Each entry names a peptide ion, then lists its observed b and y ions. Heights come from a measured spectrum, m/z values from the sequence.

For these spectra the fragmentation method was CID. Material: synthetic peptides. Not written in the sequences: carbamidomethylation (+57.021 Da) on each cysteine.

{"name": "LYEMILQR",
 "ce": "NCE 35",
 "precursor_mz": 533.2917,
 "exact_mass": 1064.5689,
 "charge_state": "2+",
 "mz": [175.1190, 277.1547, 303.1775, 395.2180, 406.1973, 416.2616, 476.7497, 529.3456, 537.2377, 650.3218, 660.3862, 763.4059, 789.4287, 891.4645, 952.4921],
 "I": [70, 390, 230, 30, 210, 380, 50, 110, 10, 230, 380, 170, 999, 120, 60],
 "annotation": ["y1", "b2", "y2", "y6 2+", "b3", "y3", "y7 2+", "y4", "b4", "b5", "y5", "b6", "y6", "b7", "y7"]}

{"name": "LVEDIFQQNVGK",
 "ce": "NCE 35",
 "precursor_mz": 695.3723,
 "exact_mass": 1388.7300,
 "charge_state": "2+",
 "mz": [204.1343, 213.1598, 303.2027, 342.2024, 410.7192, 417.2456, 457.2293, 467.2613, 524.7747, 545.3042, 570.3134, 589.2960, 638.8303, 673.3628, 717.3818, 820.4312, 845.4404, 933.5153, 973.4989, 1048.5422, 1087.5419, 1177.5848, 1186.6102, 1243.6317],
 "I": [70, 70, 70, 70, 20, 230, 190, 10, 50, 310, 310, 260, 60, 410, 140, 999, 140, 150, 150, 250, 70, 370, 320, 60],
 "annotation": ["y2", "b2", "y3", "b3", "y7 2+", "y4", "b4", "y8 2+", "y9 2+", "y5", "b5", "y10 2+", "y11 2+", "y6", "b6", "y7", "b7", "y8", "b8", "y9", "b9", "y10", "b10", "b11"]}

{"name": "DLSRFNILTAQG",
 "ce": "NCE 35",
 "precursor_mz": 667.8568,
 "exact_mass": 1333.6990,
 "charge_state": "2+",
 "mz": [204.0979, 275.1350, 316.1503, 367.1850, 376.1827, 472.2514, 480.2691, 489.2667, 510.2853, 530.7929, 553.8013, 566.3115, 602.3508, 610.3433, 619.3198, 630.3408, 716.3937, 733.3628, 846.4468, 863.4622, 959.5309, 1019.5632, 1060.5786, 1106.5953, 1131.6157],
 "I": [70, 70, 40, 10, 200, 80, 30, 360, 20, 230, 40, 240, 130, 60, 180, 999, 40, 90, 699, 30, 829, 20, 380, 20, 440],
 "annotation": ["y2", "y3", "b3", "b6 2+", "y4", "b4", "b8 2+", "y5", "y9 2+", "b9 2+", "y10 2+", "b10 2+", "y6", "y11 2+", "b5", "b11 2+", "y7", "b6", "b7", "y8", "b8", "y9", "b9", "y10", "b10"]}

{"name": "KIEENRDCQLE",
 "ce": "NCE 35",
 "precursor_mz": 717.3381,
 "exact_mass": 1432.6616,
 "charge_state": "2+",
 "mz": [242.1863, 261.1445, 371.2289, 385.7114, 389.2031, 500.2715, 523.2402, 532.2273, 549.2337, 587.2695, 614.3144, 643.8115, 653.2906, 664.2607, 770.4155, 820.3618, 885.4424, 934.4047, 1045.4731, 1063.4473, 1173.5317, 1192.4899, 1286.6157, 1305.5740],
 "I": [30, 20, 40, 10, 20, 80, 80, 60, 120, 370, 20, 999, 110, 30, 70, 50, 470, 220, 180, 210, 60, 380, 10, 210],
 "annotation": ["b2", "y2", "b3", "b6 2+", "y3", "b4", "b8 2+", "y8 2+", "y4", "b9 2+", "b5", "b10 2+", "y10 2+", "y5", "b6", "y6", "b7", "y7", "b8", "y8", "b9", "y9", "b10", "y10"]}

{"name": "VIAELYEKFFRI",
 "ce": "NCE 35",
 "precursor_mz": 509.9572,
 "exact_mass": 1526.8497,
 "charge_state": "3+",
 "mz": [213.1598, 501.7740, 558.3160, 622.8373, 658.3559, 714.8979],
 "I": [80, 10, 30, 50, 999, 120],
 "annotation": ["b2", "y7 2+", "y8 2+", "y9 2+", "y10 2+", "y11 2+"]}

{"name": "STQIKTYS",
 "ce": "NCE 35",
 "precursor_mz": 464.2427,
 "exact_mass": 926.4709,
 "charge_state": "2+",
 "mz": [189.0870, 269.1132, 317.1456, 370.1609, 411.7214, 420.7267, 430.2296, 498.2558, 558.3246, 611.3399, 659.3723, 739.3985, 822.4356],
 "I": [310, 103, 172, 999, 310, 103, 310, 517, 103, 792, 138, 861, 620],
 "annotation": ["b2", "y2", "b3", "y3", "b7 2+", "y7 2+", "b4", "y4", "b5", "y5", "b6", "y6", "b7"]}

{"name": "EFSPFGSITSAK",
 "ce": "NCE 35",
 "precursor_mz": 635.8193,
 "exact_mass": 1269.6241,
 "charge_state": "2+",
 "mz": [218.1499, 277.1183, 305.1819, 364.1503, 406.2296, 454.2478, 497.7638, 519.3137, 606.3457, 608.2715, 663.3672, 665.2930, 810.4356, 865.4091, 907.4883, 966.4567, 994.5204],
 "I": [20, 50, 140, 80, 190, 999, 440, 280, 110, 50, 460, 10, 100, 10, 509, 10, 230],
 "annotation": ["y2", "b2", "y3", "b3", "y4", "y9 2+", "y10 2+", "y5", "y6", "b5", "y7", "b6", "y8", "b8", "y9", "b9", "y10"]}